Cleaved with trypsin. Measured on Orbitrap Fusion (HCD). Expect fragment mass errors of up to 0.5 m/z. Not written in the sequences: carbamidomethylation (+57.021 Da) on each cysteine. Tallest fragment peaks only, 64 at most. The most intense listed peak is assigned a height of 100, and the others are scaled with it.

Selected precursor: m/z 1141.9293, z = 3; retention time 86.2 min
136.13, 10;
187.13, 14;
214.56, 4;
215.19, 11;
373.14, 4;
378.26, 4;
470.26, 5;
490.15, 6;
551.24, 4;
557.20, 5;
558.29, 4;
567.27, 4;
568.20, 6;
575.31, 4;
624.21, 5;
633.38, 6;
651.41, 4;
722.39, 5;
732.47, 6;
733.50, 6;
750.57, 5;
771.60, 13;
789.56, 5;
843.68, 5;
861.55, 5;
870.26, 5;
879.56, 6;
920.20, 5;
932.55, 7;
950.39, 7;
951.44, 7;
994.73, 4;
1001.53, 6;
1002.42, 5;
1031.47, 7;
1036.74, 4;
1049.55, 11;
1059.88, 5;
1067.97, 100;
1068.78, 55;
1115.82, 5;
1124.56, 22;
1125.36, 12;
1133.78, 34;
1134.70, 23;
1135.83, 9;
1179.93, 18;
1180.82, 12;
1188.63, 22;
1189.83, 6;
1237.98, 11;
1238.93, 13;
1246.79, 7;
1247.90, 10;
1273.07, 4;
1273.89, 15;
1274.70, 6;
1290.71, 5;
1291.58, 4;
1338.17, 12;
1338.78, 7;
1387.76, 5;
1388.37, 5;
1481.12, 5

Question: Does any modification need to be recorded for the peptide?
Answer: No.

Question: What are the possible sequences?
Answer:
1) TLYSGEVEAVQLPGSEGEMTVLPGHAPVLTTLK	high, 99%

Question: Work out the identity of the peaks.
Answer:
ion	m/z
Y immonium	136.13
a2	187.13
b2	215.19
b3	378.26
y5	575.31
b6-H2O	633.38
b6	651.41
a7	722.39
b7-H2O	732.47
y7	771.60
y15^2+	789.56
b8	879.56
b9-H2O	932.55
b9	950.39
y10	1036.74
b10	1049.55
y21^2+	1067.97
y22^2+	1124.56
y11	1133.78
y11 isotope	1134.70
y23^2+	1188.63
y24^2+	1237.98
y12	1246.79
b12	1290.71
y26^2+	1338.17
b13	1387.76

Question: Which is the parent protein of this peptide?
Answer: ATP synthase epsilon chain (atpC, A0A1S1P610), residues 14 to 46.

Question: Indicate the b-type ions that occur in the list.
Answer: b2, b3, b6, b8, b9, b10, b12 and b13.

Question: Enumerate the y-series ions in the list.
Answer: y5, y7, y10, y11, y12, y15, y21, y22, y23, y24 and y26.